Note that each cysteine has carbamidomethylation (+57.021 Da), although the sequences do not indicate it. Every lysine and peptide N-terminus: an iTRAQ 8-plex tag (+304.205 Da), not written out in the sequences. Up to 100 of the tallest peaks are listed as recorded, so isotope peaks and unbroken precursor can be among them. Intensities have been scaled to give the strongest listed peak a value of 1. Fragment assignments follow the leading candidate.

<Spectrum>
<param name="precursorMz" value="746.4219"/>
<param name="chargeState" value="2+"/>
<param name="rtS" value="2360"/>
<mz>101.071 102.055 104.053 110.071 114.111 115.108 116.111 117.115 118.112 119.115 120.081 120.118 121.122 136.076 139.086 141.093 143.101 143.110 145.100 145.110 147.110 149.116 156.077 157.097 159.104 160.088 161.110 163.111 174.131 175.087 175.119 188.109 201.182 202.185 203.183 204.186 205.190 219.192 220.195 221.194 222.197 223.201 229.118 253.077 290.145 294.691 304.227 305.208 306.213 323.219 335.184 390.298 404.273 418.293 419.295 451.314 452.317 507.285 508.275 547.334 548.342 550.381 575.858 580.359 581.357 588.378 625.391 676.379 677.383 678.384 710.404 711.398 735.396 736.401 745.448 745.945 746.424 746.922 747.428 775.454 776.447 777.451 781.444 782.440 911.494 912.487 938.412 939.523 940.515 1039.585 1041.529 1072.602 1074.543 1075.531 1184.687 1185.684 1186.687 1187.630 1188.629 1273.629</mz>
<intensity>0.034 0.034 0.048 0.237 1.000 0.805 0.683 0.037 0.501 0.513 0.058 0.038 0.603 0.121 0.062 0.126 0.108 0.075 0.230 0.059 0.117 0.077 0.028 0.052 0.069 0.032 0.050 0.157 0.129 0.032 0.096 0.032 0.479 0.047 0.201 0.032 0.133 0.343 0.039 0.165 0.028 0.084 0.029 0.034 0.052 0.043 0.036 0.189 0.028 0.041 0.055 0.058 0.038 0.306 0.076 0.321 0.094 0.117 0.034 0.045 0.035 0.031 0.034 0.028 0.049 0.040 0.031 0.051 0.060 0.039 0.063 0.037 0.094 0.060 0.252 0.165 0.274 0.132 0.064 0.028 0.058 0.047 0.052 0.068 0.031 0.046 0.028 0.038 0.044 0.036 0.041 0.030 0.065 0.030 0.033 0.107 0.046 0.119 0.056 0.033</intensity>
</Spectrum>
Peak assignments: y1 +K at 451.314, y2 +E at 580.359, y3 +M at 711.398, y4 +A at 782.440, y5 +E at 911.494, y6 +Y at 1074.543, b1 +L at 418.293, b2 +Y at 581.357, b3 +E at 710.404, b4 +A at 781.444, b5 +M at 912.487, b6 +E at 1041.529, a1 at 390.298, parent++ at 746.424, imm. E at 102.055, imm. M at 104.053, imm. Y at 136.076, tag reporter at 114.111, tag reporter at 115.108, tag reporter at 116.111, tag reporter at 117.115, tag reporter at 118.112, tag reporter at 119.115, tag reporter at 120.118, tag reporter at 121.122, b1 isotope at 419.295, y1 isotope at 452.317, parent++ isotope at 746.922, parent++ 2nd isotope at 747.428
Assignment: LYEAMEK
ID confidence: near certain, 99%
Formula: C53[13C]14H110N14[15N]2O19S
Theoretical neutral mass: 1490.8264 Da
Share of listed intensity explained: 52%
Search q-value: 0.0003
Protein: VWFA domain-containing protein (C7M84_012799, A0A3R7M189)
Taxon: Penaeus vannamei
Measured neutral mass: 1490.829 Da
Residues the ladder does not order: none

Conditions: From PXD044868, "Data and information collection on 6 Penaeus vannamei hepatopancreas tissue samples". The analysed material came from Penaeus vannamei. Sample details: material: hepatopancreas; treatment: white spot syndrome virus infection; time: 12 h post infection. Digestion protease: trypsin. The mass spectrometer was Q Exactive HF.